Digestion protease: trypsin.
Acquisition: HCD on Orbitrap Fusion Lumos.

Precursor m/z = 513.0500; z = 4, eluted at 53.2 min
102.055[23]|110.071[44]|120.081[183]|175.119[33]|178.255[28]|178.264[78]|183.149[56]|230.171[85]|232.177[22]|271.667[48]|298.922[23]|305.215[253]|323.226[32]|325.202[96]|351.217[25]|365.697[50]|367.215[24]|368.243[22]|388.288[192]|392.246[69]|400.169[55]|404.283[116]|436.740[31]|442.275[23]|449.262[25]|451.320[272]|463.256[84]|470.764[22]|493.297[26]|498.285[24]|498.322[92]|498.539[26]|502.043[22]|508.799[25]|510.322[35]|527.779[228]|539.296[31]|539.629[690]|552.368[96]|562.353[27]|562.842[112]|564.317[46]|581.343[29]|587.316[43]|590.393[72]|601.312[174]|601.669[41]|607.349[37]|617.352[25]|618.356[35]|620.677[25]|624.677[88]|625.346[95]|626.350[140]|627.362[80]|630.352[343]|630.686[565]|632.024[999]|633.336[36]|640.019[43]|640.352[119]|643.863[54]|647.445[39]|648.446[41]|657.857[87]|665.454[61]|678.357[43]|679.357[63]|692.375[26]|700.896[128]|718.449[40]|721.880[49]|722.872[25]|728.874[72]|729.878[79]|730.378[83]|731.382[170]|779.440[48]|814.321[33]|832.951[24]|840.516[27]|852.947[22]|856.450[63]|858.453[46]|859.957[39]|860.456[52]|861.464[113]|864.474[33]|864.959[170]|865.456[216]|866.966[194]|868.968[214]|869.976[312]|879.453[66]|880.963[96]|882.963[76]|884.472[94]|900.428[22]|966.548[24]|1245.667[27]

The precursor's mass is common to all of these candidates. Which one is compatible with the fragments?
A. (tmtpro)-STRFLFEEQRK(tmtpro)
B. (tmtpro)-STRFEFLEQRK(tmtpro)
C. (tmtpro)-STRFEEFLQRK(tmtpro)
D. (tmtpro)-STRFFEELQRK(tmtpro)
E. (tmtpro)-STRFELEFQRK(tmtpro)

Pick C, (tmtpro)-STRFEEFLQRK(tmtpro).

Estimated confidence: 0.99
Labelled peaks: y1 = 451.320, intact tag = 305.215, b6^2 = 527.779, F immonium = 120.081, b7^2 = 601.312, y8^2 = 700.896, y6^2 = 562.842, b3^2 = 325.202, y5^2 = 498.322, b8^2 = 657.857, b5^2 = 463.256, y7^2 = 627.362, y2-NH3 = 590.393, b1 = 392.246, b9^2 = 721.880, b4-NH3 = 779.440, y3-NH3 = 718.449, y7-H2O^2 = 618.356, b2 = 493.297, E immonium = 102.055, y3^2 = 368.243